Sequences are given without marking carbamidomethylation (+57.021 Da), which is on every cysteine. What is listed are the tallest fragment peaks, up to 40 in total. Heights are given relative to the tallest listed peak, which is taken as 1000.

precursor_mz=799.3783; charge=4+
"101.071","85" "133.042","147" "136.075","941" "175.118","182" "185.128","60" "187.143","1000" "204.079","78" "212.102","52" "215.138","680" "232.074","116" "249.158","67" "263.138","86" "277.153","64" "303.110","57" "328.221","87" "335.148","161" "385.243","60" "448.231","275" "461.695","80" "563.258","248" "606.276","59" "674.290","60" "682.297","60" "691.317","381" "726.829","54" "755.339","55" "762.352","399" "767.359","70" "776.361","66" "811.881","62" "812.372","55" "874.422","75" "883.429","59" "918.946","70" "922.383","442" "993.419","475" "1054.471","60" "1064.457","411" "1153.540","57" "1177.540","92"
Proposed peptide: TLLGPAFAECHALVDSTAYLAACAQDLCR
Reliability: 90%
Monoisotopic mass: 3193.4995 Da
Mass error: -4.8 ppm
Matched intensity: 89%
Bond coverage: 13 of 28
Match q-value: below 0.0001
Protein match: Mucin-5B (MUC5B, Q9HC84)
Taxon: Homo sapiens
Order taken from the database: T1-L2, P5-Y19
Peak annotations:
"101.071","85"(Q immonium) "133.042","147"(C(cam) immonium) "136.075","941"(Y immonium) "175.118","182"(y1) "185.128","60"(AL internal) "187.143","1000"(a2) "204.079","78"(AC-CO internal) "212.102","52"(?) "215.138","680"(b2) "232.074","116"(AC internal) "249.158","67"(YL-CO internal) "263.138","86"(?) "277.153","64"(YL internal) "303.110","57"(AAC internal) "328.221","87"(b3) "335.148","161"(y2) "385.243","60"(b4) "448.231","275"(y3) "461.695","80"(y7++) "563.258","248"(y4) "606.276","59"(?) "674.290","60"(y5-NH3) "682.297","60"(?) "691.317","381"(y5) "726.829","54"(?) "755.339","55"(?) "762.352","399"(y6) "767.359","70"(?) "776.361","66"(?) "811.881","62"(?) "812.372","55"(?) "874.422","75"(?) "883.429","59"(b17-H2O++) "918.946","70"(b18-H2O++) "922.383","442"(y7) "993.419","475"(y8) "1054.471","60"(?) "1064.457","411"(y9) "1153.540","57"(?) "1177.540","92"(y10)

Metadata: The study's record names Mycobacterium tuberculosis and Homo sapiens. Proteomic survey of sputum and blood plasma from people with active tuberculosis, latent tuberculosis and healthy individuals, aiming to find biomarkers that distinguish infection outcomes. The sample: extract: FASP tryptic digest. For digestion, trypsin was used. Peptides were fragmented with HCD and the spectra were recorded on Q Exactive.